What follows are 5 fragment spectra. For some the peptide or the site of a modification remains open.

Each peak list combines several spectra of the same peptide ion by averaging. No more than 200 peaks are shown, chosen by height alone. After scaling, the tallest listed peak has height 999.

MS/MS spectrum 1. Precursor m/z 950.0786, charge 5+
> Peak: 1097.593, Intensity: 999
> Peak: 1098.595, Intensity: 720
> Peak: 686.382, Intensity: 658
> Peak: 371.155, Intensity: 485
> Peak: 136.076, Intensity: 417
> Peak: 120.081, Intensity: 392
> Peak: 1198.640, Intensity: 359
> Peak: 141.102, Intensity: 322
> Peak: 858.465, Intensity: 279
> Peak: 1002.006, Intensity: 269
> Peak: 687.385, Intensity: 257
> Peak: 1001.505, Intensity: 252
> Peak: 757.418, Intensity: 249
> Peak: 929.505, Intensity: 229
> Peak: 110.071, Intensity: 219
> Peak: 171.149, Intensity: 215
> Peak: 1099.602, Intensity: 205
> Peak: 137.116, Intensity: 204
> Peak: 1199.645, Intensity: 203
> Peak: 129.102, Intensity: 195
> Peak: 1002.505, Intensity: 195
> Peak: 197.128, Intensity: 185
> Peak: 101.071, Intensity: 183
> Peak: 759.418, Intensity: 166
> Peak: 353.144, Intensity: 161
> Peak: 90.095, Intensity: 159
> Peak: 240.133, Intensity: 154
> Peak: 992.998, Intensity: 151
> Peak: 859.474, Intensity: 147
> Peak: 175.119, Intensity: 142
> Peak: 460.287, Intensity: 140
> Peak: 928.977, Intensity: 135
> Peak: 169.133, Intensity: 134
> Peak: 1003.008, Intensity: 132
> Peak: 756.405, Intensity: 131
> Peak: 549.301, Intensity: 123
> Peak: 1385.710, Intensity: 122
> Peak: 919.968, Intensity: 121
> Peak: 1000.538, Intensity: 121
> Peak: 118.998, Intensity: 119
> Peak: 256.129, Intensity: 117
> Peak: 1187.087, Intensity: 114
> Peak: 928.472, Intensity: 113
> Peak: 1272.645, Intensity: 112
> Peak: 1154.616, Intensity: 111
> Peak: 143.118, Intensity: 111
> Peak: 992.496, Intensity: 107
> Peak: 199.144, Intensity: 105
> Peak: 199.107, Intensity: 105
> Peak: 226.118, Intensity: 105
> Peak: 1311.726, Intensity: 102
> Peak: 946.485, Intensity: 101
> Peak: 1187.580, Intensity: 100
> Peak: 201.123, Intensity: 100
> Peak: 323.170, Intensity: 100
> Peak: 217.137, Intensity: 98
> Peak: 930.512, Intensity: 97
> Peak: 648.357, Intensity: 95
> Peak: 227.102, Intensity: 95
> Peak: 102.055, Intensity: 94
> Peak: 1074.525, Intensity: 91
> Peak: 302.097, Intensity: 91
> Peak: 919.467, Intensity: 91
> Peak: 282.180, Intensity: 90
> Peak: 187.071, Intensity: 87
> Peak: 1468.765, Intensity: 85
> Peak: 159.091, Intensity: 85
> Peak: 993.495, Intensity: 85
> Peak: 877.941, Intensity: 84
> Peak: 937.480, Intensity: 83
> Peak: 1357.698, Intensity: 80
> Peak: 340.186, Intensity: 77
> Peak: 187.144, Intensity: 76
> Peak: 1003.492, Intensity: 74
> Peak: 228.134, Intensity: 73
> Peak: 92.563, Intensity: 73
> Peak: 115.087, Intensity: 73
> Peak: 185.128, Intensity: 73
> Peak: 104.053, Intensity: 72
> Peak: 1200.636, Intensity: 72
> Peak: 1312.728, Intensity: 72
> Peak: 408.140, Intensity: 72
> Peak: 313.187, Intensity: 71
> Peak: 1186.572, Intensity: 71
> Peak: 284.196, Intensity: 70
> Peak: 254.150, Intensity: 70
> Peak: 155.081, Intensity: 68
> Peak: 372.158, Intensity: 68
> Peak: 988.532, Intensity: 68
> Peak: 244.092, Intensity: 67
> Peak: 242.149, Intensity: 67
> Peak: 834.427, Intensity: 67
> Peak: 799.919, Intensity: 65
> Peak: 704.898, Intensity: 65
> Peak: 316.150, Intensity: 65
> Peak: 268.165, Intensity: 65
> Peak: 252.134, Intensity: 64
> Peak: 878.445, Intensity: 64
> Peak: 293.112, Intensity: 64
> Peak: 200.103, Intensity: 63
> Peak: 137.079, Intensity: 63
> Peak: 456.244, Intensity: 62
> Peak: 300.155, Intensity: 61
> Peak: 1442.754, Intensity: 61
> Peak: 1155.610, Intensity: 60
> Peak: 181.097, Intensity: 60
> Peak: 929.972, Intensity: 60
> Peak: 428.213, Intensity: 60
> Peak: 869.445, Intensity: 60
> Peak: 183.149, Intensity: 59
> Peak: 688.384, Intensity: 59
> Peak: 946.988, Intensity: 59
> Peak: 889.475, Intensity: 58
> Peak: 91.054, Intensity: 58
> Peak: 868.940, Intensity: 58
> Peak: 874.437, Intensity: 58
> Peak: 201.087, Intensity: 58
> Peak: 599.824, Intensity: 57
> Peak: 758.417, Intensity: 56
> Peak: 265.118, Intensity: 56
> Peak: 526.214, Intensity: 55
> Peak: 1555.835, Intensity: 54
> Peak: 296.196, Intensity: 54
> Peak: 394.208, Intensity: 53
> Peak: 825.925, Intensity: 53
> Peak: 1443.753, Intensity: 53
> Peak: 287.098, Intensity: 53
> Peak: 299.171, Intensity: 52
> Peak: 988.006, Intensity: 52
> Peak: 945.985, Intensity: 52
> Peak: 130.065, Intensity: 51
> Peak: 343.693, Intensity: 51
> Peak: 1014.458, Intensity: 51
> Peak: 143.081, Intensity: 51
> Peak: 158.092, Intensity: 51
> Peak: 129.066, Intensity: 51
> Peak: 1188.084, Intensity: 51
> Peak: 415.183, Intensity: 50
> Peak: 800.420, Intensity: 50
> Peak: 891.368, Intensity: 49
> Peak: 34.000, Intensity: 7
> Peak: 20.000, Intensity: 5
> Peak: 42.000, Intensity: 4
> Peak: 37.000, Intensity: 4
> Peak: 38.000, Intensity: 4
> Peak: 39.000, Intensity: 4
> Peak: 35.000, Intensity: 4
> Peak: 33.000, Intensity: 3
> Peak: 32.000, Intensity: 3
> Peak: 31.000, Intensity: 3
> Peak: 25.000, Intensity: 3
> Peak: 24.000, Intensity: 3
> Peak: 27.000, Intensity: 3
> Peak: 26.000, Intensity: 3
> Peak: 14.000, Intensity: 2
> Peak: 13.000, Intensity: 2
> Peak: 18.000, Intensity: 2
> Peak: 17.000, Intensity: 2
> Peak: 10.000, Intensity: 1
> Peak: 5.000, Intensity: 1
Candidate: VVNDGIKYVIGHLCSSSTQPASDIYEDEGILMITPAATAPELTAR, confident, 99%
Formula: C207H333N53O70S2; Theoretical neutral mass: 4745.3568 Da
Fragment annotation:
mz,ion
101.071,imm(Q)
102.055,imm(E)
104.053,imm(M)
110.071,imm(H)
115.087,int AA-CO
136.076,imm(Y)
137.079,imm(Y) isotope
143.081,int AA
158.092,y1-NH3
171.149,a2
175.119,y1
181.097,int TP-H2O
187.071,int EG
199.107,int TP
199.144,b2
226.118,int QP
227.102,int PE
240.133,int PAA
256.129,int PAS
265.118,int YE-CO
284.196,int GIL
287.098,int NDG
293.112,int YE
300.155,int EGI
302.097,int DEG
313.187,b3
316.150,int SDI
340.186,int PEL
343.693,y6++
371.155,int PASD
372.158,int PASD isotope
408.140,int YED
415.183,int DEGI
428.213,b4
460.287,y4
549.301,y11++
599.824,y12++
648.357,b12++
686.382,y6
687.385,y6 isotope
688.384,y6 2nd isotope
704.898,b13++
756.405,b14++
757.418,y7
758.417,y7 isotope
799.919,b15++
800.420,b15++ isotope
834.427,b16-H2O++
858.465,y8
859.474,y8 isotope
877.941,b17-H2O++
878.445,b17-H2O++ isotope
889.475,b8
928.472,b18-H2O++
928.977,b18-H2O++ isotope
929.505,y9
930.512,y9 isotope
937.480,b18++
992.496,b19-H2O++
992.998,b19-NH3++
993.495,b19-NH3++ isotope
1000.538,y10
1001.505,b19++
1002.006,b19++ isotope
1002.505,b19++ 2nd isotope
1003.008,b19++ 3rd isotope
1097.593,y11
1098.595,y11 isotope
1099.602,y11 2nd isotope
1186.572,b23++
1187.087,b23++ isotope
1187.580,b23++ 2nd isotope
1188.084,b23++ 3rd isotope
1198.640,y12
1199.645,y12 isotope
1200.636,y12 2nd isotope
1311.726,y13
1312.728,y13 isotope
1442.754,y14
1443.753,y14 isotope
1555.835,y15

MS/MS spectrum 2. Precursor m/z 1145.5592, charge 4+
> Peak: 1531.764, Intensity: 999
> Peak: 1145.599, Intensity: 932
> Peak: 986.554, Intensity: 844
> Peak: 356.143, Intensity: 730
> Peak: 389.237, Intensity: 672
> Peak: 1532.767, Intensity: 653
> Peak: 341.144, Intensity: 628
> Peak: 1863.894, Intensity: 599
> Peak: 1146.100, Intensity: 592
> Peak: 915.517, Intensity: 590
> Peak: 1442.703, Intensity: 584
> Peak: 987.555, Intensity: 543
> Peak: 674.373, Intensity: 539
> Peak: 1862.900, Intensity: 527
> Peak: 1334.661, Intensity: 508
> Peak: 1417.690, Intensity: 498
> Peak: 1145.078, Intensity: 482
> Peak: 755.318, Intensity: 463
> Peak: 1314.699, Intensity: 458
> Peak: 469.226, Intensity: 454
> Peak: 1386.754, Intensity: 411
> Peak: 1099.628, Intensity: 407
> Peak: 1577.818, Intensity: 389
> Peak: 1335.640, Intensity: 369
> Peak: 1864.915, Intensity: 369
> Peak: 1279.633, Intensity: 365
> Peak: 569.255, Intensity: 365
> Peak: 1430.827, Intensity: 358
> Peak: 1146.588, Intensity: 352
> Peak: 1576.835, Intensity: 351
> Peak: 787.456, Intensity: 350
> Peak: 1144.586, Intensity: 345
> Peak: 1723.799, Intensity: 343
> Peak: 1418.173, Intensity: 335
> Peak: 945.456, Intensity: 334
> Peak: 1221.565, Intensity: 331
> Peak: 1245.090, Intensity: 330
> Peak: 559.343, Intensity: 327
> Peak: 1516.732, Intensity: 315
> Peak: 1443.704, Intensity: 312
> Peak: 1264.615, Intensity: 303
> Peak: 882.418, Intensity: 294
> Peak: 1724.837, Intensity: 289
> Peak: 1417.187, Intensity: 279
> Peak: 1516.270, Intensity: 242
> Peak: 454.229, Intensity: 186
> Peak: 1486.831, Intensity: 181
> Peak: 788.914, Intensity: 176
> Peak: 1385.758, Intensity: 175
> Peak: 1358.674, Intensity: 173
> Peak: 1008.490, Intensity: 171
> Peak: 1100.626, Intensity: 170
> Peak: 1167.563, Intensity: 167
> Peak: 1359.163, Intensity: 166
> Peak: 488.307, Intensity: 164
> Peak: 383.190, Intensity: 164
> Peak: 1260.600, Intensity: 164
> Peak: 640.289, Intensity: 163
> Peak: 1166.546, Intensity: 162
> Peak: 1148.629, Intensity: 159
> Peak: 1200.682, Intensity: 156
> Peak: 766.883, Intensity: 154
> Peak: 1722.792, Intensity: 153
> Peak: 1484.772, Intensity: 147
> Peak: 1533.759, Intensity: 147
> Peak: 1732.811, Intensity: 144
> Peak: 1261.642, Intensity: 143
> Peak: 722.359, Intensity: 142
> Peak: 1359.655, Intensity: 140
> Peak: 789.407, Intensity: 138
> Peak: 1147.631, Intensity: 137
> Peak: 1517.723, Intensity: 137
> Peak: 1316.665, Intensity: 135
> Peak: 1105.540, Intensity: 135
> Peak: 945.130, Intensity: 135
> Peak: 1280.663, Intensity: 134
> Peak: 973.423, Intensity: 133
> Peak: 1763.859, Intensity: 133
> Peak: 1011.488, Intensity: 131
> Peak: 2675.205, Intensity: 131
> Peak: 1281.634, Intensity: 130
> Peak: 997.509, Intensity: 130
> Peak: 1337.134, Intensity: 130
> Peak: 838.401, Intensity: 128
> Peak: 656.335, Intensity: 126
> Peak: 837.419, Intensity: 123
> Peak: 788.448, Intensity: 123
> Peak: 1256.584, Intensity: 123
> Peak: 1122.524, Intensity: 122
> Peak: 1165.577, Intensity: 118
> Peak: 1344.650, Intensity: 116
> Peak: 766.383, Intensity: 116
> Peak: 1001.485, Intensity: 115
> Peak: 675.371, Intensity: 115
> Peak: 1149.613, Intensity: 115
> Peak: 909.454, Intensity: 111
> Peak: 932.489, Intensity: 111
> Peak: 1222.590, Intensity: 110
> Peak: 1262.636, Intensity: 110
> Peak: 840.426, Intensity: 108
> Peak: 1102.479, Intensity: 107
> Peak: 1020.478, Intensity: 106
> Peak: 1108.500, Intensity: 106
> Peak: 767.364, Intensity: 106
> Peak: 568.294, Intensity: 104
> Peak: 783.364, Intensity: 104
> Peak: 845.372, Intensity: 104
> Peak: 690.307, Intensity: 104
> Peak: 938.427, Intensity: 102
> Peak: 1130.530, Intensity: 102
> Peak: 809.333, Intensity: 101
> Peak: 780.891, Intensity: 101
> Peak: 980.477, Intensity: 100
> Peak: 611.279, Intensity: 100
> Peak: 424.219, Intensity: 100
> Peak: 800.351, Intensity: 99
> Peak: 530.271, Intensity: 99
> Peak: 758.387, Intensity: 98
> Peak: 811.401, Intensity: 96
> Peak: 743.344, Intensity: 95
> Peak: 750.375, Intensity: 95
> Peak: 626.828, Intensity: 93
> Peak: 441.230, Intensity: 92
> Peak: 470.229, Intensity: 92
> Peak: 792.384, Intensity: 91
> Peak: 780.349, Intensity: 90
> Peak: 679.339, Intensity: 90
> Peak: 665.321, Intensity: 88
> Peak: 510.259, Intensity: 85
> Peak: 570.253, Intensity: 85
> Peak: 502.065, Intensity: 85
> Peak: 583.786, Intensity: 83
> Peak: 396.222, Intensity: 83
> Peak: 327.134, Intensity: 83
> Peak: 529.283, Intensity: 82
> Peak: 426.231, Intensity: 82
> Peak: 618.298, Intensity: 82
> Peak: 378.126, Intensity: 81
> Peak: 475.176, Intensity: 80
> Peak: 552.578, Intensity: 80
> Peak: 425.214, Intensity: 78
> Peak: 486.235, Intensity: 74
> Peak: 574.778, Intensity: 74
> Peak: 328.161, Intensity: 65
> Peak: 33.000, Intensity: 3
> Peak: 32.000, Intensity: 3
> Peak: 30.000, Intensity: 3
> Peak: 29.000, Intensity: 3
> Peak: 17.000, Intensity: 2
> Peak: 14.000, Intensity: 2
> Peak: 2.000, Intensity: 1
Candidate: WSDVVIHNNTLYYTGVPEN[+0.9840]LDADAFEQTANTLAQIDAVLEK, likely, 75%; else WSDVVIHNNTLYYTGVPENLDADAFEQ[+0.9840]TANTLAQIDAVLEK, unlikely, 15%
Localization is not certain.
Fragment annotation (best match):
mz,ion
383.190,int GVPE
389.237,y3
488.307,y4
559.343,y5
574.778,b10-H2O++
583.786,b10++
674.373,y6
675.371,y6 isotope
787.456,y7
788.448,y7 isotope
837.419,b7
882.418,b15++
915.517,y8
980.477,b17++
986.554,y9
987.555,y9 isotope
1099.628,y10
1100.626,y10 isotope
1166.546,b10
1167.563,b10 isotope
1200.682,y11
1261.642,b11-H2O
1262.636,b11-H2O isotope
1279.633,b11
1314.699,y12
1385.758,y13
1442.703,b12
1443.704,b12 isotope
1486.831,y14
1763.859,b15
1862.900,b16
1863.894,b16 isotope
1864.915,b16 2nd isotope

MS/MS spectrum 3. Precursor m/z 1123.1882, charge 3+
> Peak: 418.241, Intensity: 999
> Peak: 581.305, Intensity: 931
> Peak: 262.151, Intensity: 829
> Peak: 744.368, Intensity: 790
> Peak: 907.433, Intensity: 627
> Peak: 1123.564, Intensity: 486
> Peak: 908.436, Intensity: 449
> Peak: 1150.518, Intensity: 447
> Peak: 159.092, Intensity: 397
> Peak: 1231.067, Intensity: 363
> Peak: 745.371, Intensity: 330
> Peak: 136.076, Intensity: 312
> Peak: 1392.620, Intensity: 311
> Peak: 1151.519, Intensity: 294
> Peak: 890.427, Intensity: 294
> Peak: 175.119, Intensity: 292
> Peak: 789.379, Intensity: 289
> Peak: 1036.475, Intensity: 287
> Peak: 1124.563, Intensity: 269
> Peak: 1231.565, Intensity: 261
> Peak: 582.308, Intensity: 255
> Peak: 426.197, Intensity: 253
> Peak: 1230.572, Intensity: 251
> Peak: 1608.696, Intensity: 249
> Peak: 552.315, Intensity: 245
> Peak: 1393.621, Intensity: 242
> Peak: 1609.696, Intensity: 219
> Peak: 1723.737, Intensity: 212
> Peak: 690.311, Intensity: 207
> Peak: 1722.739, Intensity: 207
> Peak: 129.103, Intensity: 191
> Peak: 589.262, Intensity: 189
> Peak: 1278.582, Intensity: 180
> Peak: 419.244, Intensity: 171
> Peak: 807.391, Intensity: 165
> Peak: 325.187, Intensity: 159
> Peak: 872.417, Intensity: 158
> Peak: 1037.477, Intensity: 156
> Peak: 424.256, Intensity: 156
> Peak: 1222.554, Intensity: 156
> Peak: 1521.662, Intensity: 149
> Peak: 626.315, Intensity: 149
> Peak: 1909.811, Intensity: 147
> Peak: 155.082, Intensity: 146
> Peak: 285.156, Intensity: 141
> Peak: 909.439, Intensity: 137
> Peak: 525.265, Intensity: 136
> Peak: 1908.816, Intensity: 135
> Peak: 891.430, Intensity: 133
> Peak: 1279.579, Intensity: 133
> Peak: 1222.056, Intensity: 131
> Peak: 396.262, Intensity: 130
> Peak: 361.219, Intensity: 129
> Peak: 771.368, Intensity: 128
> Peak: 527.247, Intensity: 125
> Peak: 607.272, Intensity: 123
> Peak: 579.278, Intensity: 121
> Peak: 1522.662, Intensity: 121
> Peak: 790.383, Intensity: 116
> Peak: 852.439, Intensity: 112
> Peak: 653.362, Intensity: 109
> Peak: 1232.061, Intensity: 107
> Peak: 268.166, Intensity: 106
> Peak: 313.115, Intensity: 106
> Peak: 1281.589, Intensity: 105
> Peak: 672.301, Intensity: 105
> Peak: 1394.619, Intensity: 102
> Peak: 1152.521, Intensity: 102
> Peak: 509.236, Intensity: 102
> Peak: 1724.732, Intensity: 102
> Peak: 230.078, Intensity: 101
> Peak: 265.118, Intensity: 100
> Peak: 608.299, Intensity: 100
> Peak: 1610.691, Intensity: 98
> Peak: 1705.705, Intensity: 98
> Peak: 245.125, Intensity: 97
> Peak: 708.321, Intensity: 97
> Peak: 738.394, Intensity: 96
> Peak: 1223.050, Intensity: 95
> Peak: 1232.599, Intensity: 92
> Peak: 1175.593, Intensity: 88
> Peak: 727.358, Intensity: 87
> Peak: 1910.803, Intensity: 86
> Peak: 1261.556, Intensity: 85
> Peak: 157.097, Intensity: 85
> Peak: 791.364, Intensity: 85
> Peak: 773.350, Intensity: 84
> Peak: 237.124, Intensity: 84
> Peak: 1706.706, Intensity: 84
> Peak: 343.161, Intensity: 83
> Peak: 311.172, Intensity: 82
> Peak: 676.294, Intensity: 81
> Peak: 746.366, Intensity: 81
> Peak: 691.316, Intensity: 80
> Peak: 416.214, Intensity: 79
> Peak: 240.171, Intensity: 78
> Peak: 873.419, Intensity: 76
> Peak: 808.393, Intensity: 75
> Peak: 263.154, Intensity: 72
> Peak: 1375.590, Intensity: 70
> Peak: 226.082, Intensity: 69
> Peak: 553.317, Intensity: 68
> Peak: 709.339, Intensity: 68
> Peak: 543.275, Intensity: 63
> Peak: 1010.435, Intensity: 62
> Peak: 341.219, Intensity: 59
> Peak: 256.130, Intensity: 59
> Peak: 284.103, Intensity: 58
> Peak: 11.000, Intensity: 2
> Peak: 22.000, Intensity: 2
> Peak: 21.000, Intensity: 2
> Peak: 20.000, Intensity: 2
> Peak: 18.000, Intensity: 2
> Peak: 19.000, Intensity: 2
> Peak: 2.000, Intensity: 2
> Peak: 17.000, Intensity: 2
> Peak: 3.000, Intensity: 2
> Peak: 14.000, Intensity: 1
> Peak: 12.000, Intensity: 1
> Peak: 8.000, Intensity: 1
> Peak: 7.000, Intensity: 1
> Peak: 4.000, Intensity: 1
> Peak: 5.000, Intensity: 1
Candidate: YTN[+0.9840]GGLTVTPGIGVQWNSENQNEYYYGVSR, confident, 99%
Formula: C149H215N39O51; Theoretical neutral mass: 3366.5429 Da
Fragment annotation:
mz,ion
129.103,int GV-CO
136.076,imm(Y)
155.082,int PG
157.097,int GV
159.092,imm(W)
175.119,y1
230.078,int N[+0.9840]GG
237.124,a2
245.125,y2-NH3
256.130,int TPG
262.151,y2
263.154,y2 isotope
265.118,b2
268.166,int PGI
285.156,int GVQ
325.187,int PGIG
343.161,int N[+0.9840]GGL
361.219,y3
418.241,y4
419.244,y4 isotope
424.256,int PGIGV
552.315,int PGIGVQ
553.317,int PGIGVQ isotope
579.278,a6
581.305,y5
582.308,y5 isotope
589.262,b6-H2O
607.272,b6
690.311,b7-H2O
691.316,b7-H2O isotope
708.321,b7
744.368,y6
745.371,y6 isotope
746.366,y6 2nd isotope
789.379,b8-H2O
790.383,b8-H2O isotope
807.391,b8
808.393,b8 isotope
890.427,b9-H2O
891.430,b9-H2O isotope
907.433,y7
908.436,y7 isotope
909.439,y7 2nd isotope
1010.435,y16-NH3++
1036.475,y8
1037.477,y8 isotope
1150.518,y9
1151.519,y9 isotope
1152.521,y9 2nd isotope
1175.593,b12
1222.056,y21-NH3++
1222.554,y21-NH3++ isotope
1223.050,y21-NH3++ 2nd isotope
1230.572,y21++
1231.067,y21++ isotope
1231.565,y21++ 2nd isotope
1232.061,y21++ 3rd isotope
1261.556,y10-NH3
1278.582,y10
1279.579,y10 isotope
1375.590,y11-NH3
1392.620,y11
1393.621,y11 isotope
1394.619,y11 2nd isotope
1521.662,y12
1522.662,y12 isotope
1608.696,y13
1609.696,y13 isotope
1610.691,y13 2nd isotope
1705.705,y14-NH3
1706.706,y14-NH3 isotope
1722.739,y14
1723.737,y14 isotope
1724.732,y14 2nd isotope
1908.816,y15
1909.811,y15 isotope
1910.803,y15 2nd isotope

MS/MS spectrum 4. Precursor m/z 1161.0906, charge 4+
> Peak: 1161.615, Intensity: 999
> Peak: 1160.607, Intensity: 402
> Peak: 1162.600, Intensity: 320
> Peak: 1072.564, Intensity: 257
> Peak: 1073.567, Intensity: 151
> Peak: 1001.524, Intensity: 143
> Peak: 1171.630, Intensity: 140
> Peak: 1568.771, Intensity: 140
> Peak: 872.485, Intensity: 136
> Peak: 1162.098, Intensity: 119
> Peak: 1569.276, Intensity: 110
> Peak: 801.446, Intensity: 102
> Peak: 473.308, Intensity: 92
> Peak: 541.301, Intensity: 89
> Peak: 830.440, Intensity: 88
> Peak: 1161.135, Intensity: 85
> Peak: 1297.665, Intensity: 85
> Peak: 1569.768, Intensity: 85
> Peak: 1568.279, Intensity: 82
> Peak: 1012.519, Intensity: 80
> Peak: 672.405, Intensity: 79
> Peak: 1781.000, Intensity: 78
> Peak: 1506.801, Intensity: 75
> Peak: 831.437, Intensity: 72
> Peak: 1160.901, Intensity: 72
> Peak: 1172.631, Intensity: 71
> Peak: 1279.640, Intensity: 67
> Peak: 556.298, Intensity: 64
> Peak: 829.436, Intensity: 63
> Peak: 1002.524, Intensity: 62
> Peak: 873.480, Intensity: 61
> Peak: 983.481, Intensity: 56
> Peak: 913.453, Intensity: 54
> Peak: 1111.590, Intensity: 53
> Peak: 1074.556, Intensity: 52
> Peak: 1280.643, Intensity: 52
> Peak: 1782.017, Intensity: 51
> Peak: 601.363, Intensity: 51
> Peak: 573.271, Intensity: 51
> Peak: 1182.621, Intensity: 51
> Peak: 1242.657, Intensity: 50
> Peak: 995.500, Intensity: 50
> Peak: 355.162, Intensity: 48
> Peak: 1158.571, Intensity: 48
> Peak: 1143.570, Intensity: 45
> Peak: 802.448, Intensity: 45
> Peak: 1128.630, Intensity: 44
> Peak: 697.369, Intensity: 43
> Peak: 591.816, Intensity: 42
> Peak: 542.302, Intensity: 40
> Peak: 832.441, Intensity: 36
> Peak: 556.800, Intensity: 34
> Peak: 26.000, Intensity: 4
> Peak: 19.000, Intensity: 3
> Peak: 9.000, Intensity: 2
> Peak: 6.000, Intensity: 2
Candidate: WQSGLNGGLVVANPIPEQFAMPEHTINAAIDQAVAEAEAQGVIGK, probable, 90%
Formula: C205H322N56O65S; Theoretical neutral mass: 4640.3333 Da
Fragment annotation:
mz,ion
355.162,int PEQ
473.308,y5
573.271,int PEQFA
601.363,y6
672.405,y7
801.446,y8
802.448,y8 isotope
872.485,y9
873.480,y9 isotope
913.453,b9
995.500,b10-NH3
1001.524,y10
1002.524,y10 isotope
1012.519,b10
1072.564,y11
1073.567,y11 isotope
1074.556,y11 2nd isotope
1111.590,b11
1171.630,y12
1172.631,y12 isotope
1182.621,b12
1242.657,y13
1279.640,b13-NH3
1280.643,b13-NH3 isotope
1506.801,b15
1568.279,y30++
1568.771,y30++ isotope
1569.276,y30++ 2nd isotope
1569.768,y30++ 3rd isotope

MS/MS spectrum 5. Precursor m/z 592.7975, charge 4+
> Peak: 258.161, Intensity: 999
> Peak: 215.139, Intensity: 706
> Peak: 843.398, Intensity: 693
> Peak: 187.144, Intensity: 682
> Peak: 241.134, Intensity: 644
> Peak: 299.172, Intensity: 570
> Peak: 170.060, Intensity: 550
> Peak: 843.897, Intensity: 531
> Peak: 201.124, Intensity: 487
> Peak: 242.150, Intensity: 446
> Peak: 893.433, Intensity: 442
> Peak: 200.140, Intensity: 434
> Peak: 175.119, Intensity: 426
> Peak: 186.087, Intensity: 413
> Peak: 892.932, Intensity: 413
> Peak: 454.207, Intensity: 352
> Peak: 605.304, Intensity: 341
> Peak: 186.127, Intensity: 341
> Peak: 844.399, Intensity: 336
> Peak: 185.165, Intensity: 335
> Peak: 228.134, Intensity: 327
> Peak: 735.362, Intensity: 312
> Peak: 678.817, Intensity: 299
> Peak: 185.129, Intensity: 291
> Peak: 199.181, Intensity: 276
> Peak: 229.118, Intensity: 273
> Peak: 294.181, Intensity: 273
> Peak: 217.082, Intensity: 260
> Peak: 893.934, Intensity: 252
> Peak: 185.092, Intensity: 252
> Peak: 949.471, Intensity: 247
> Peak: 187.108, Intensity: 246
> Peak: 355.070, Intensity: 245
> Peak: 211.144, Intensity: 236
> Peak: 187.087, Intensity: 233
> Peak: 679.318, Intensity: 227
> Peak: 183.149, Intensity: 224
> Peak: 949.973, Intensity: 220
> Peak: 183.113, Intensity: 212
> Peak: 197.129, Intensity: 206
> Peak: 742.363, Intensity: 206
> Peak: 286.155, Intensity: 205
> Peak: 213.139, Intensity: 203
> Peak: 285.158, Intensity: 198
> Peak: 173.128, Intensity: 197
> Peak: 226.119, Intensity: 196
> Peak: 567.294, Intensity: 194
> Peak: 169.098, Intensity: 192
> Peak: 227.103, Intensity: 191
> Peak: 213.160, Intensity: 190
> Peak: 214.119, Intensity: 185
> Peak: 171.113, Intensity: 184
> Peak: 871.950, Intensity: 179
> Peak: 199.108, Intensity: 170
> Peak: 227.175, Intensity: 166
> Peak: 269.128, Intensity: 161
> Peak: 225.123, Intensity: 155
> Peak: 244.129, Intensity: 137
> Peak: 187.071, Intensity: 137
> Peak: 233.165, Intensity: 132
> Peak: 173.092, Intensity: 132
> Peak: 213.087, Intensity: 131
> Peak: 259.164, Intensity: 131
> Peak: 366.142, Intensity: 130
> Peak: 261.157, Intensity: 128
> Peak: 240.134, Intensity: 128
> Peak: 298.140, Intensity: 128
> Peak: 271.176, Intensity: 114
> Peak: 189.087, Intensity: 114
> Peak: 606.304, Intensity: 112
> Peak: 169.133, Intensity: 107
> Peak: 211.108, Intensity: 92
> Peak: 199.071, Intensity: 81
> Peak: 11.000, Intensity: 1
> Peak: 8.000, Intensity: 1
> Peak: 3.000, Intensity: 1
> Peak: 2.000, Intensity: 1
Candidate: WVNALVSELNDKEQHGSQWK, likely, 75%; else WVNALVSELNN[+0.9840]KEQHGSQWK, unlikely, 5%; else WVNALVSELN[+0.9840]NKEQHGSQWK, unlikely, 5%
Fragment annotation (best match):
mz,ion
258.161,a2
259.164,a2 isotope
285.158,int VNA
286.155,b2
299.172,int NAL
454.207,b4-NH3
567.294,b5-NH3
605.304,y5
606.304,y5 isotope
678.817,y11++
679.318,y11++ isotope
735.362,y12++
742.363,y6
843.398,y14++
843.897,y14++ isotope
844.399,y14++ 2nd isotope
892.932,y15++
893.433,y15++ isotope
893.934,y15++ 2nd isotope
949.471,y16++
949.973,y16++ isotope

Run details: Sample source (organism): Escherichia coli. Fragmentation used: HCD.